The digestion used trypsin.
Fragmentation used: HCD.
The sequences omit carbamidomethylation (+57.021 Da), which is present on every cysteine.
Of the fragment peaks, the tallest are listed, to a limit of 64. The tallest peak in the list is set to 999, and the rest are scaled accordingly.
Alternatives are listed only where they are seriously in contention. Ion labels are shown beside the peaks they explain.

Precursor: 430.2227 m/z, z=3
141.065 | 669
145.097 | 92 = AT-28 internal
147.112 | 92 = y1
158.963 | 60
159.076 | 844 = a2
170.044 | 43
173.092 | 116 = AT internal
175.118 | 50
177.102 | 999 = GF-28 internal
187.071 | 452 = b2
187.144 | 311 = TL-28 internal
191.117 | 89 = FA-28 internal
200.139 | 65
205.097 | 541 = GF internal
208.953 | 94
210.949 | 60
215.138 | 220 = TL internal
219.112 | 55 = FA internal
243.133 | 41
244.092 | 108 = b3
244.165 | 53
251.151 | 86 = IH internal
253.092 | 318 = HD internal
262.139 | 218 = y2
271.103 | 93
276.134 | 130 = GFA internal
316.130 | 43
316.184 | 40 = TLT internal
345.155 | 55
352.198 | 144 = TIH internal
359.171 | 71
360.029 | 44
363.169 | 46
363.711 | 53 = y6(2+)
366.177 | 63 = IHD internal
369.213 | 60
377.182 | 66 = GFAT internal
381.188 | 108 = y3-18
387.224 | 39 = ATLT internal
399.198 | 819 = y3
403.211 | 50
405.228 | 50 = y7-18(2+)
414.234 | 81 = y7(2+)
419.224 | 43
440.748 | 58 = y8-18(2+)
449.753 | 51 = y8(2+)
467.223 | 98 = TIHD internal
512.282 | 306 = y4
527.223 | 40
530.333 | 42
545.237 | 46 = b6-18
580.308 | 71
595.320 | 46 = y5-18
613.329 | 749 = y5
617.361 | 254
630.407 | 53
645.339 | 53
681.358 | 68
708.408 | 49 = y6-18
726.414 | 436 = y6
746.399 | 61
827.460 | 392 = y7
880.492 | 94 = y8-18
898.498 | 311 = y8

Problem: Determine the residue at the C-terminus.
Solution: Lysine (K)

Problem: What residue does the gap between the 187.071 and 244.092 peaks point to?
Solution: Gap of 57.021 observed, consistent with residue mass 57.021 for glycine (G).

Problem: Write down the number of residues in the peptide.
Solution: Number of residues: 12.

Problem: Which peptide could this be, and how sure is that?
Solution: GEGFATLTIHDK
Estimated confidence: confident

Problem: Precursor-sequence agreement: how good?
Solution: Calculated m/z 430.2226 implies an error of +0.3 ppm.

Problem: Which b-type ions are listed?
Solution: b2 and b3.

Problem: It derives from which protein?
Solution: Pilus assembly protein (B9G79_17715, A0A1Z3NCW1, Bdellovibrio bacteriovorus), residues 94 to 105.